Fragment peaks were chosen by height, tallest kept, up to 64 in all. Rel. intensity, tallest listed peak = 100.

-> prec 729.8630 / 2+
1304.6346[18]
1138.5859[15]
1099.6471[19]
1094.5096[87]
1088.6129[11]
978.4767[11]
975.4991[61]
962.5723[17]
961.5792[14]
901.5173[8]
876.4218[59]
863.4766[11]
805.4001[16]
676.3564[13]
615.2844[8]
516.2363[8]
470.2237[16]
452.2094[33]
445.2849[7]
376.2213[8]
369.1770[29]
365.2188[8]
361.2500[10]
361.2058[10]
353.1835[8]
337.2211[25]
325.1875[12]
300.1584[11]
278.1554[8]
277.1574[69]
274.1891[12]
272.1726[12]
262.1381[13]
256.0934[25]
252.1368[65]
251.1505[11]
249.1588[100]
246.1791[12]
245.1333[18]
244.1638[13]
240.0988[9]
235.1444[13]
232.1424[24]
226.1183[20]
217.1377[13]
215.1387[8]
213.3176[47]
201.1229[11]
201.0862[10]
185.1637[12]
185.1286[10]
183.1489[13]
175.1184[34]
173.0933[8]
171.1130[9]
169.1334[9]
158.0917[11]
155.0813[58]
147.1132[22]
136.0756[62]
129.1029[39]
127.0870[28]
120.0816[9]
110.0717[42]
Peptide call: GPPIPYGTEVTDGR, strong, 90%
Modifications: none
Formula: C64H99N17O22
Mass error: -2.5 ppm
Explained intensity: 29%
Backbone bonds with an ion: 5 of 13
Taxon: Mycobacterium tuberculosis
Observed mass: 1457.711 Da
Labelled peaks: 1094.5096 = y10, 252.1368 = b3, 136.0756 = imm Y, 155.0813 = b2, 175.1184 = y1, 127.0870 = a2, 337.2211 = a4, 232.1424 = y2, 1304.6346 = y12, 158.0917 = y1-17, 365.2188 = b4

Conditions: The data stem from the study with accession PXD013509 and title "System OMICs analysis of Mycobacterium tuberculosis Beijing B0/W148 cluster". The sample was taken from Mycobacterium tuberculosis. Sample details: material: cells; medium: Middlebrook 7H9 with OADC; extract: whole-cell lysate, in-gel trypsin digest. Cleaved with trypsin. Measured on Q Exactive.